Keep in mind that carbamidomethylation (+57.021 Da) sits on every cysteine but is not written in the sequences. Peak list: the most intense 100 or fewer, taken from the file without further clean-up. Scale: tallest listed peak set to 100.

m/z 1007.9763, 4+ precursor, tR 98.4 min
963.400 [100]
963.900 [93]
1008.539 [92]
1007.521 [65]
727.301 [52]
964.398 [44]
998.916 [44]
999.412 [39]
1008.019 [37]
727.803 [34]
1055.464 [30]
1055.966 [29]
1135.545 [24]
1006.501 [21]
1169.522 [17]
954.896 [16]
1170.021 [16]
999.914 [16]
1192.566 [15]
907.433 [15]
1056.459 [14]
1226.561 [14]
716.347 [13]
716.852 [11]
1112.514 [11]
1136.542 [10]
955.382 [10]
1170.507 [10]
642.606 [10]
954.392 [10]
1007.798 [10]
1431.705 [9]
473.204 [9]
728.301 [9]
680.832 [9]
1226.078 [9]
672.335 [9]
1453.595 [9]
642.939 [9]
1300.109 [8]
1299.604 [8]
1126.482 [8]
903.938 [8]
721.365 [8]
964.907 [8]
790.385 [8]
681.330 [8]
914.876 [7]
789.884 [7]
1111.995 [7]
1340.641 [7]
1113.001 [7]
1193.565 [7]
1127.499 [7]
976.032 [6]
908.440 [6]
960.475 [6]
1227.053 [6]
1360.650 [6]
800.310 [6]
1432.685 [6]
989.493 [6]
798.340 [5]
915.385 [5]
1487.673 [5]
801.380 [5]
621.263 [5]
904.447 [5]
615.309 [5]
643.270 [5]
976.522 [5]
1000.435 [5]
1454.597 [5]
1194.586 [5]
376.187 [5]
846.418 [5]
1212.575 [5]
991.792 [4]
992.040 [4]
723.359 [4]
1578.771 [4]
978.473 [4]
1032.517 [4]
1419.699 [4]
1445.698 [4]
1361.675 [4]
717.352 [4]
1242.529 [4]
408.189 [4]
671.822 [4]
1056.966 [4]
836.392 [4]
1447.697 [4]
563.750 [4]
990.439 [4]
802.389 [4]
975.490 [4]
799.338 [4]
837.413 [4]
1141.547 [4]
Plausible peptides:
1. DNLHQIDAVEGPAAFLDILAPPYDPDDGRDCHYYR (99%)
Mods: only the fixed ones
Formula: C178H258N48O58S
Theoretical neutral mass: 4027.8435 Da
Precursor mass error: +8.1 ppm
Matched intensity: 68%
Bond coverage: 18 of 34
Source protein: 2-aminoethanethiol dioxygenase (ADO, Q96SZ5)
Protein positions: 190-224
Protein's organism: Homo sapiens
Measured neutral mass: 4027.876 Da
Stretches of unproven order: D1-I6, V9-E10, P12-A13, P22-D24, P25-D26, G28-D30, C31-R35
Fragment assignments: 798.34 is y(5), 1126.48 is y(8), 563.75 is y(8)^2, 621.26 is y(9)^2, 1453.60 is y(11), 727.30 is y(11)^2, 914.88 is y(14)^2, 963.40 is y(15)^2, 642.61 is y(15)^3, 998.92 is y(16)^2, 1055.46 is y(17)^2, 1112.00 is y(18)^2, 1169.52 is y(19)^2, 1226.08 is y(20)^2, 1299.60 is y(21)^2, 721.37 is b(6), 836.39 is b(7), 907.43 is b(8), 1135.55 is b(10), 1192.57 is b(11), 1360.65 is b(13), 680.83 is b(13)^2, 1431.71 is b(14), 716.35 is b(14)^2, 1578.77 is b(15), 789.88 is b(15)^2, 846.42 is b(16)^2, 903.94 is b(17)^2, 960.48 is b(18)^2, 954.39 is y(15)-18^2, 954.90 is y(15)-17^2, 671.82 is b(13)-18^2, 837.41 is b(16)-18^2, 376.19 is internal FLD, 473.20 is internal PPYD, 642.94 is y(15)^3 isotope, 643.27 is y(15)^3 2nd isotope, 681.33 is b(13)^2 isotope, 716.85 is b(14)^2 isotope, 717.35 is b(14)^2 2nd isotope, 727.80 is y(11)^2 isotope, 728.30 is y(11)^2 2nd isotope, 790.39 is b(15)^2 isotope, 799.34 is y(5) isotope, 904.45 is b(17)^2 isotope, 908.44 is b(8) isotope, 915.39 is y(14)^2 isotope, 963.90 is y(15)^2 isotope, 964.40 is y(15)^2 2nd isotope, 964.91 is y(15)^2 3rd isotope, 999.41 is y(16)^2 isotope, 999.91 is y(16)^2 2nd isotope, 1055.97 is y(17)^2 isotope, 1056.46 is y(17)^2 2nd isotope, 1056.97 is y(17)^2 3rd isotope, 1136.54 is b(10) isotope, 1170.02 is y(19)^2 isotope, 1193.57 is b(11) isotope, 1300.11 is y(21)^2 isotope, 1454.60 is y(11) isotope

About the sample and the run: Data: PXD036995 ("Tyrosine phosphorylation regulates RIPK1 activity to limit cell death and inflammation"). The sample was prepared from Homo sapiens. Sample details: strain: HEK293T; material: cells; genotype: overexpression of Flag-tagged human RIPK1; treatment: anti-Flag pull-down of Flag-RIPK1; extract: anti-Flag immunoprecipitate, in-gel tryptic digest. Peptides were generated by digestion with trypsin. Acquired on Orbitrap Fusion with HCD.